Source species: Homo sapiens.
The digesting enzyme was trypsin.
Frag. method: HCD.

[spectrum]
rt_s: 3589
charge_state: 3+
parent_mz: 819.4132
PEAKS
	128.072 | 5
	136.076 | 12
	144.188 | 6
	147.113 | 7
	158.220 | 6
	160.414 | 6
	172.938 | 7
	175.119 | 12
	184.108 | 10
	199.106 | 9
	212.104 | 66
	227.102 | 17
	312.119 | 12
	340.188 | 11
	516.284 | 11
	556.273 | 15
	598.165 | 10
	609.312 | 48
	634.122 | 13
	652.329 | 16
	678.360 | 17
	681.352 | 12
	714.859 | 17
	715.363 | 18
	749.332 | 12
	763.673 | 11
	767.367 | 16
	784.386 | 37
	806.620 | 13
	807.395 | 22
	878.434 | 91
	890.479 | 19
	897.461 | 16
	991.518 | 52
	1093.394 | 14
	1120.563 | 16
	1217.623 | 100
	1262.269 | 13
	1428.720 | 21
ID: QAELNIDIMPNPELAEQFVER (very strong)
Elemental formula: C107H170N28O36S
Mass error: +5.1 ppm
Matched intensity: 78%
Protein: Dynein axonemal intermediate chain 2 (DNAI2, Q9GZS0)
Residues: 24-44
Taxon: Homo sapiens
Neutral mass: 2455.218 Da
Order not fixed by the main ion series: Q1-N5, I6-D7, P10-N11, Q17-E20
Assignments: 175.119 [y1]; 678.360 [y5]; 807.395 [y6]; 878.434 [y7]; 991.518 [y8]; 1120.563 [y9]; 1217.623 [y10]; 609.312 [y10++]; 1428.720 [y12]; 714.859 [y12++]; 556.273 [b5]; 784.386 [b7]; 897.461 [b8]; 312.119 [b3-NH3]; 652.329 [b6-NH3]; 767.367 [b7-NH3]; 184.108 [int PN-CO]; 199.106 [int PE-CO]; 212.104 [int PN]; 227.102 [int PE]; 340.188 [int PEL]; 715.363 [y12++ 13C]